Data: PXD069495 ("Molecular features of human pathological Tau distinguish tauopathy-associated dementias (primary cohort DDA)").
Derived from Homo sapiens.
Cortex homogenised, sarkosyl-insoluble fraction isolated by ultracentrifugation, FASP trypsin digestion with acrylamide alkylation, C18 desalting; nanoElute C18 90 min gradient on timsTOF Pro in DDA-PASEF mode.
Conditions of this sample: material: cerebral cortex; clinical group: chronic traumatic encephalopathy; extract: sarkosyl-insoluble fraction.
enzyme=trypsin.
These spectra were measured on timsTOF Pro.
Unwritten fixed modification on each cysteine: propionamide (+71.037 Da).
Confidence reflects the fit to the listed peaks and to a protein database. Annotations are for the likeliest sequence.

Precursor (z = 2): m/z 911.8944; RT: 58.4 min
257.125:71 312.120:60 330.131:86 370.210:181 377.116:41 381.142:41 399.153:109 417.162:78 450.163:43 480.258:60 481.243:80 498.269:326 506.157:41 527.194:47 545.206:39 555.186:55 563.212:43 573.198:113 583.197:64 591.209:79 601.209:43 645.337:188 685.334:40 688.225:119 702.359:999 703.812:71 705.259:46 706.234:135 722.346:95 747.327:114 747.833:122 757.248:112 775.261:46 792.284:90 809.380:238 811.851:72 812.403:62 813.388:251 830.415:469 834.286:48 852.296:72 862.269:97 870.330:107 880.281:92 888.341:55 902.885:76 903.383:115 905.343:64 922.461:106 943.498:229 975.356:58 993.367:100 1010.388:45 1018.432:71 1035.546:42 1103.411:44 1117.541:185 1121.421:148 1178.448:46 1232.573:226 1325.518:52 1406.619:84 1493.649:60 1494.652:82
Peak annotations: y6 at 702.36, y7 at 830.42, y4 at 498.27, y7-17 at 813.39, y8 at 943.50, y10 at 1232.57, y5 at 645.34, y9 at 1117.54, y3 at 370.21, b9 at 1121.42, b6 at 706.23, y12^2+ iso1 at 747.83, b6-18 at 688.23, precursor-17^2+ at 903.38, y12^2+ at 747.33, b5-18 at 573.20, b4-18 at 399.15, b8 at 993.37, b7-18 at 862.27, b7 at 880.28, b3 at 330.13, y11 at 1406.62, y12 iso1 at 1494.65, y4-17 at 481.24, b5 at 591.21, b4 at 417.16, precursor-18^2+ at 902.89, y13^2+ at 811.85, y2 at 257.13, y11^2+ at 703.81, y7-18 at 812.40, b3-18 at 312.12, y12 at 1493.65, y4-18 at 480.26, b8-18 at 975.36, b11 at 1325.52, b10 at 1178.45, b9-18 at 1103.41, a5 at 563.21, internal SCD at 377.12, internal ESCD at 506.16, y6-17 at 685.33
Top hit: EAESCDCLQGFQLTH (99%)
Modified residues: only the fixed ones
Molecular formula: C75H115N21O28S2
Error: +4.4 ppm
Share of listed intensity explained: 78%
Cleavages seen: 12 of 14
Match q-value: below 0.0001